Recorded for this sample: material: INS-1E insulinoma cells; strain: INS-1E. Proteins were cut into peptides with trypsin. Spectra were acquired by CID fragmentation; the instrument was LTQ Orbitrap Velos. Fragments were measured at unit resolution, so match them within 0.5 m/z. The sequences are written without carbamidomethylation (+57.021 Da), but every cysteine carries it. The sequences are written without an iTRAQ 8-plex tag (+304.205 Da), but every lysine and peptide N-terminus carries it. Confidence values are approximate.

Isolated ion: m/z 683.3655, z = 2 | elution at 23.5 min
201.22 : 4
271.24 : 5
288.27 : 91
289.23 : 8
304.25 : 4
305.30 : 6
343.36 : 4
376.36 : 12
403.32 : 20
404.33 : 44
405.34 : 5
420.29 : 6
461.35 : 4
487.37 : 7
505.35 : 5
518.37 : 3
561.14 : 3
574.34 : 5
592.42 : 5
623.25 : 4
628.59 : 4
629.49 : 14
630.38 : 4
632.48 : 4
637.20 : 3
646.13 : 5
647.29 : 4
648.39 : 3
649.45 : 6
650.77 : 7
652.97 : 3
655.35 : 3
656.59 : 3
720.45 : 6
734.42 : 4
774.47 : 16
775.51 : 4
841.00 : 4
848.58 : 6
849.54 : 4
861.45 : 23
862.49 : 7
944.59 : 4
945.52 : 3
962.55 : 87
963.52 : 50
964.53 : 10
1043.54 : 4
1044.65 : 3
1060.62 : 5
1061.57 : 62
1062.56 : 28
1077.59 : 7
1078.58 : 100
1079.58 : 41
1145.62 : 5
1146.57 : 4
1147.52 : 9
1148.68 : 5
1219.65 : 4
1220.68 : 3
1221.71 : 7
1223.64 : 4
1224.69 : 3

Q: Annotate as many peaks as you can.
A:
- 288.27: y2
- 403.32: y3
- 518.37: y4
- 774.47: y7
- 861.45: y8
- 962.55: y9
- 404.33: b1
- 505.35: b2
- 592.42: b3
- 649.45: b4
- 720.45: b5
- 848.58: b6
- 1078.58: b8
- 271.24: y2-NH3
- 629.49: y5-NH3
- 944.59: y9-H2O
- 487.37: b2-H2O
- 574.34: b3-H2O
- 1060.62: b8-H2O
- 1061.57: b8-NH3
- 376.36: a1
- 405.34: b1 13C
- 630.38: y5-NH3 13C
- 775.51: y7 13C
- 849.54: b6 13C
- 862.49: y8 13C
- 1062.56: b8-NH3 13C
- 1079.58: b8 13C

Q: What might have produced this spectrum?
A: {"VTSGAQDDLR": 0.99}

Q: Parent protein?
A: Mitochondrial inner membrane m-AAA protease component paraplegin (Spg7, Q7TT47, Rattus norvegicus), residues 643 to 652.

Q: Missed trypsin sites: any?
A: No.